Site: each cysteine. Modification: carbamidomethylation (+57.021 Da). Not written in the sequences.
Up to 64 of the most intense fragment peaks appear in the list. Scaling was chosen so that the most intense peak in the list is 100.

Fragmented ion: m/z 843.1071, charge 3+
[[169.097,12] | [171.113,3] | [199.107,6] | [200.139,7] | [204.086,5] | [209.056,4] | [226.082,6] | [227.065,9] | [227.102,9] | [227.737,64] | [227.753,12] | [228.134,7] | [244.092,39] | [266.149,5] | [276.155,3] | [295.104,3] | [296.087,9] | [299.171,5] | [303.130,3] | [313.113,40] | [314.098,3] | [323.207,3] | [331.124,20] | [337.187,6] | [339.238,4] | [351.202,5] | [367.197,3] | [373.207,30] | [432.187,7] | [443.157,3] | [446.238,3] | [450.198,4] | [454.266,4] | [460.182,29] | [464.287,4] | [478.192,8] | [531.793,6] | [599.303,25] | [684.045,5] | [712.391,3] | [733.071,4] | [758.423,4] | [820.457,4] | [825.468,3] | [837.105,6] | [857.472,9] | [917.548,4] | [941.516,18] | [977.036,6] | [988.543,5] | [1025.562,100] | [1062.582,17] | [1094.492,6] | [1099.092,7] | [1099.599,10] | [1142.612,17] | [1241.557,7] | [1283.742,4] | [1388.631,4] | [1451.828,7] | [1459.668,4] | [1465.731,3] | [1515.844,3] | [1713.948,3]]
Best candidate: DQSFPAPAPTPLKDPGPVIPEPEK
Chance of being right: 99%
Formula: C116H179N27O36 | Observed mass: 2526.299 Da
Labelled peaks:
y20²⁺ 1025.562
b3-H2O 313.113
b2 244.092
y3 373.207
b4-H2O 460.182
y5 599.303
b3 331.124
y18²⁺ 941.516
y22²⁺ 1142.612
y10 1062.582
int(PA) 169.097
y21²⁺ isotope 1099.599
b2-NH3 227.065
int(PE) 227.102
y16²⁺ 857.472
b4 478.192
y21²⁺ 1099.092
int(PT) 199.107
int(PAPA) 337.187
y19²⁺ 977.036
precursor-H2O³⁺ 837.105
y10²⁺ 531.793
b2-H2O 226.082
int(PGPV) 351.202
int(PAP) 266.149
y21³⁺ 733.071
int(PLKD) 454.266
y14²⁺ 758.423
a4 450.198
int(PLK) 339.238
int(PGPVI) 464.287
y16 1713.948
y6 712.391
y2 276.155
y14 1515.844
b14 1465.731
b3-NH3 314.098
int(PAPT) 367.197
a3 303.130
int(PT-CO) 171.113
Likely interfering peptide: NIAFFSTNCVEGTAR (2+), giving b2 228.134, b3 299.171, b4 446.238, y10 1094.492, y11 1241.557, y12 1388.631, y13 1459.668

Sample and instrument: Digest: trypsin. Acquired with HCD fragmentation.